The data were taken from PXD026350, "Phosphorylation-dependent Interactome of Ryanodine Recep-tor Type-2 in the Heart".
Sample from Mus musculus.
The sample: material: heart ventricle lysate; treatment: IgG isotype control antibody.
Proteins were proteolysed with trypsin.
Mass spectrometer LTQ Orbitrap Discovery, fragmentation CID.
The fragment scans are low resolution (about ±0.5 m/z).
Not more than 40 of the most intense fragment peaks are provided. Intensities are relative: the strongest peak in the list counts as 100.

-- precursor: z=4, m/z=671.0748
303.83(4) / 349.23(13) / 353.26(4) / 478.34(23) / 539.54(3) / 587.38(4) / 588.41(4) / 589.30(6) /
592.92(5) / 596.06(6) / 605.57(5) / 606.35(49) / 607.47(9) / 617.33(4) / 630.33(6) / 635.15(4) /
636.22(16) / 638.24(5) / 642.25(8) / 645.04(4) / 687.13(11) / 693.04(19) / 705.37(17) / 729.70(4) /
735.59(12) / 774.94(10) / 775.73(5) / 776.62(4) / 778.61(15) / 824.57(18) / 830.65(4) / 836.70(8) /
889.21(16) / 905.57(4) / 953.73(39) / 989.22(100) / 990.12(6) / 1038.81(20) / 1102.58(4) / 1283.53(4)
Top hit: KKM[Oxidation]ESDLTQLQTEVEEAVQEC[Propionamide]R
Certainty: strong, 85%
Mods: oxidation on M3 and propionamide on C21
Molecular formula: C109H185N31O43S2
Share of listed intensity explained: 81%
Bond coverage: 10 of 21
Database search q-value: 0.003
Protein match: Myosin-6 (Myh6, Q02566)
Species: Mus musculus
Stretches of unproven order: K1-Q9, Q11-E13, C21-R22
Assignments: 989.22 b17^2, 606.35 y4, 953.73 b16^2, 478.34 y3, 1038.81 b18^2, 693.04 b18^3, 824.57 b14^2, 705.37 y5, 889.21 b15^2, 636.22 b16^3, 778.61 b20^3, 349.23 y2, 735.59 b19^3 or b6, 774.94 b13^2, 607.47 y4 iso1, 589.30 y4-NH3, 596.06 b10^2, 303.83 y4^2, 905.57 y7, 1102.58 b19^2, 353.26 y5^2, 539.54 b9^2